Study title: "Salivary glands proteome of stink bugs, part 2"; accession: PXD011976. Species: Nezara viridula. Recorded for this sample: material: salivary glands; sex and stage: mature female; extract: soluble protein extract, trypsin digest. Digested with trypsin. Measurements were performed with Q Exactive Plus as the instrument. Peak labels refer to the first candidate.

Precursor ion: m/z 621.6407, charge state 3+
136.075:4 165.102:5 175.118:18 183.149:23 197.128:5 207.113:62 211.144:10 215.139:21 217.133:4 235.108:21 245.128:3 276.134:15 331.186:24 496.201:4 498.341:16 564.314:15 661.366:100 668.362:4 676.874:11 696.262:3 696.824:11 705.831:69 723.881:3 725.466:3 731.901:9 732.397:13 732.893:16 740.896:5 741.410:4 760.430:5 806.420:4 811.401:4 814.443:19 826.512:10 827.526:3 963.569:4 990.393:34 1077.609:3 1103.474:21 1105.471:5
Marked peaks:
ion	m/z
y1+ +R	175.118
y4+ +FLE	564.314
y5+ +P	661.366
y5++	331.186
y6+ +V	760.430
b8+	990.393
b9+ +I	1103.474
Putative IDs:
  FFHADQEDIVPFLER: very likely, 90%
PTMs: none
Monoisotopic mass: 1861.8999 Da
Precursor error: +0.2 ppm
Explained intensity: 35%
Bonds covered: 5 of 14
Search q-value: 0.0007
From protein: U5 small nuclear ribonucleoprotein 200 kDa helicase (NEZAVI_LOCUS8789, A0A9P0MQI2)
Order not fixed by the main ion series: F1-D8, F12-E14